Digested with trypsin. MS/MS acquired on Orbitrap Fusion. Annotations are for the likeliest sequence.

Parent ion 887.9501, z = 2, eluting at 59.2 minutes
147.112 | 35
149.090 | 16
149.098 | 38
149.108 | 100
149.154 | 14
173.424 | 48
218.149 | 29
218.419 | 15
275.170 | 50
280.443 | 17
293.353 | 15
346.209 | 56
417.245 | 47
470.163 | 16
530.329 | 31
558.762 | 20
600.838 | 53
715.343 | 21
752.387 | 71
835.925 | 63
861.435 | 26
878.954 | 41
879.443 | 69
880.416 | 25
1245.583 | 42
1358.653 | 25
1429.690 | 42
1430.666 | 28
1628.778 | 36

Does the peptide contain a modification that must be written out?
None to report.

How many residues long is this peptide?
Its length is 18 residues.

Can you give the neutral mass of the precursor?
From (m/z − 1.00728) × 2 we get 1773.886 Da.

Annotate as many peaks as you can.
147.112 is y1 +K, 218.149 is y2 +A, 275.170 is y3 +G, 346.209 is y4 +A, 417.245 is y5 +A, 530.329 is y6 +L, 600.838 is y12++, 752.387 is y15++ +STD, 558.762 is b11++, 1245.583 is b12 +E, 1358.653 is b13 +L, 1429.690 is b14 +A, 715.343 is b14++, 1628.778 is b17 +AGA, 878.954 is precursor-H2O++, 879.443 is precursor-NH3++

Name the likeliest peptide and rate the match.
GVDSTDRVTNAELAAGAK, probability 0.99

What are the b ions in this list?
b11, b12, b13, b14 and b17.

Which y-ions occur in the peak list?
y1, y2, y3, y4, y5, y6, y12 and y15.